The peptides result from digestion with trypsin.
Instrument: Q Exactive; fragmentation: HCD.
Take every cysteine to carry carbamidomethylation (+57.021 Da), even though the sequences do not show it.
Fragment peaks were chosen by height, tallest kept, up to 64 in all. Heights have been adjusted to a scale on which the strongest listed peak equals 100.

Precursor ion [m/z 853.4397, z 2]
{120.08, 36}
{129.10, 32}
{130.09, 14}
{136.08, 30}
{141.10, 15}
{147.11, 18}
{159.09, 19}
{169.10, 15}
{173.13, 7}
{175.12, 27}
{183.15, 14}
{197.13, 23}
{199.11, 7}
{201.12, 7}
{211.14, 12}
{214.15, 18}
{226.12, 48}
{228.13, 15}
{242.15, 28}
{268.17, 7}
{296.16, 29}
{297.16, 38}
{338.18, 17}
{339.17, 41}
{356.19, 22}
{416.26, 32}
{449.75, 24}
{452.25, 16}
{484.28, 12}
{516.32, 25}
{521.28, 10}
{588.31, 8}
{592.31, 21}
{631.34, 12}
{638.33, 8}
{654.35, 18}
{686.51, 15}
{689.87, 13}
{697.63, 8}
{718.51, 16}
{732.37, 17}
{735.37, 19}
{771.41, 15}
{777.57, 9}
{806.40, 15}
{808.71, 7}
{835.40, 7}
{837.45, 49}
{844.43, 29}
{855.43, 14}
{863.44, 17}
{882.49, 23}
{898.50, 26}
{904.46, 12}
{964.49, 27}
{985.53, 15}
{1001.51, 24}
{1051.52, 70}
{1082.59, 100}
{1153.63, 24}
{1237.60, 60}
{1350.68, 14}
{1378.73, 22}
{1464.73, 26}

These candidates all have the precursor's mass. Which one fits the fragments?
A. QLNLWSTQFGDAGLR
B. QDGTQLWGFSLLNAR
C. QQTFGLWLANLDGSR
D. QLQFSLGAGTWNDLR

Answer: A

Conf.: confident, 99%
Fragment ions: immonium F at 120.08, immonium W at 159.09, y1 at 175.12, a2 at 214.15, b2 at 242.15, b3-H2O at 338.18, b3-NH3 at 339.17, b3 at 356.19, y4 at 416.26, b4-NH3 at 452.25, y6 at 588.31, b5-NH3 at 638.33, y7 at 735.37, parent-H2O++ at 844.43, y8 at 863.44, y9 at 964.49, y10 at 1051.52, y11 at 1237.60, y12 at 1350.68, y13 at 1464.73